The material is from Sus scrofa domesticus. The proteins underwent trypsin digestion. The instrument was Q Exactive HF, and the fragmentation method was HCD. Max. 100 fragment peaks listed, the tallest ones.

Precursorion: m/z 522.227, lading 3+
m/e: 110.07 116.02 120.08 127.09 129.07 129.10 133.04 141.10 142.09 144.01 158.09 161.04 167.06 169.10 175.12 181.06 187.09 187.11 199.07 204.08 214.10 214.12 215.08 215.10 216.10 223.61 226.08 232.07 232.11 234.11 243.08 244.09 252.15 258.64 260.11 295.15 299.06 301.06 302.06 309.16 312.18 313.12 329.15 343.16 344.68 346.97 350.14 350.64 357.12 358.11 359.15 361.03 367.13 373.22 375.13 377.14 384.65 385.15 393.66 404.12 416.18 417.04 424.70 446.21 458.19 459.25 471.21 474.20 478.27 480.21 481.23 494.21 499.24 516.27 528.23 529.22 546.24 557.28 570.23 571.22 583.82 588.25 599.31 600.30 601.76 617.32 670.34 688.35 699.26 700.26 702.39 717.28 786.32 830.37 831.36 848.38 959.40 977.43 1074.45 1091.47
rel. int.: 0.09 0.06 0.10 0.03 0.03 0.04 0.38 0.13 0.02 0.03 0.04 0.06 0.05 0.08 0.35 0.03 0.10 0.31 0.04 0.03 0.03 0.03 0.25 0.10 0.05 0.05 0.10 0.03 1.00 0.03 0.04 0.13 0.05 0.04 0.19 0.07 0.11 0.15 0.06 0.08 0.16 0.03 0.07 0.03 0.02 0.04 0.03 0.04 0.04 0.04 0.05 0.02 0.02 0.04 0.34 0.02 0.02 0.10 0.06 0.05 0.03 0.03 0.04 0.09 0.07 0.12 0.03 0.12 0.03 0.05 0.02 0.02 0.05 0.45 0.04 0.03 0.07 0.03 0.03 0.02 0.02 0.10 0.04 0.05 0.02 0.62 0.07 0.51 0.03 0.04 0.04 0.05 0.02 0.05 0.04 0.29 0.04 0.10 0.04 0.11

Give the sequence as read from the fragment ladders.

Converting the precursor at m/z 522.227 (3+) to neutral mass gives 1563.659 Da.

In the y series, reading runs from the C-terminus and begins at water plus a proton (19.018):
y1 175.12: +156.10 = R
y2 312.18: +137.06 = H
y3 459.25: +147.07 = F
y4 516.27: +57.02 = G
y5 617.32: +101.05 = T
y6 688.35: +71.03 = A
y7 848.38: +160.03 = C(+57.02)
y8 977.43: +129.05 = E
y9 1091.47: +114.04 = N
How far from the last y ion to MH+? 473.20 = residues not identified by this step

The b ions, taken from the N-terminus, build up from a proton (1.007):
b2 260.11: +259.10 = a gap, perhaps C(+57.02) + V, or M + Q
b3 375.13: +115.02 = D
b4 474.20: +99.07 = V
b5 588.25: +114.05 = N
b6 717.28: +129.03 = E

What the steps support is [259.10 Da]DVNEC(+57.02)ATGFHR; they leave the rest open.

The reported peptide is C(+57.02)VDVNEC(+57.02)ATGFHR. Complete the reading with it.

259.10 Da is C(+57.02)V, whose residues add up to 259.099.
The peptide's calculated mass is 1563.656 Da.

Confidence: firm
Fragment annotation: immonium H at 110.07, immonium F at 120.08, a(1) at 133.04, y(1)-NH3 at 158.09, y(1) at 175.12, int(VD-CO) at 187.11, int(C(+57.02)A-CO) at 204.08, int(VN) at 214.12, int(VD) at 215.10, int(NE-H2O) at 226.08, int(C(+57.02)A) at 232.07, a(2) at 232.11, int(NE) at 244.09, y(4)²⁺ at 258.64, b(2) at 260.11, y(2)-NH3 at 295.15, y(5)²⁺ at 309.16, y(2) at 312.18, int(DVN) at 329.15, int(VNE) at 343.16, y(6)²⁺ at 344.68, b(3)-H2O at 357.12, b(3) at 375.13, int(NEC(+57.02)) at 404.12, y(7)-NH3²⁺ at 416.18, y(7)²⁺ at 424.70, a(4) at 446.21, int(DVNE) at 458.19, y(3) at 459.25, b(4) at 474.20, y(8)-H2O²⁺ at 480.21, y(4)-NH3 at 499.24, y(4) at 516.27, y(9)²⁺ at 546.24, b(5)-H2O at 570.23, b(5)-NH3 at 571.22, b(5) at 588.25, y(5)-H2O at 599.31, y(5)-NH3 at 600.30, y(5) at 617.32, y(6)-H2O at 670.34, y(6) at 688.35, b(6)-NH3 at 700.26, b(6) at 717.28, y(7)-H2O at 830.37, y(7)-NH3 at 831.36, y(7) at 848.38, y(8) at 977.43, y(9)-NH3 at 1074.45, y(9) at 1091.47